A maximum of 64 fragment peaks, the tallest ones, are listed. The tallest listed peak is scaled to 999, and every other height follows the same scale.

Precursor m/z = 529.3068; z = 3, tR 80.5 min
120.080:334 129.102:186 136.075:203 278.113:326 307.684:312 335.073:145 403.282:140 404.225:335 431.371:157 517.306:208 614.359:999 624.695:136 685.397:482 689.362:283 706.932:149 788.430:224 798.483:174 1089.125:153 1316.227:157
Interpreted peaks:
y4	404.225
y5	517.306
y6	614.359
y6 2+	307.684
y7	685.397
y8	798.483
b2	278.113
b6	689.362
b7	788.430
Imm-Y	136.075
Proposed peptides:
* YNIIANVIAPIAASR | 99%
PTMs: none
Precursor error: -0.1 ppm
Matched intensity: 70%
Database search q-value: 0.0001
Protein match: Peroxisomal hydratase-dehydrogenase-epimerase (ASPBRDRAFT_36029, A0A1L9UYQ0)

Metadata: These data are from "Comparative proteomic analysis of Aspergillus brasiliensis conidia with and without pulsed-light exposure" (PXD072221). The sample analysed here came from Aspergillus brasiliensis CBS 101740. Sample conditions: strain: CBS 101740; material: conidia; treatment: pulsed light; dose: 1.24 J/cm2. Cleaved with trypsin. The peptides were measured on Q Exactive HF.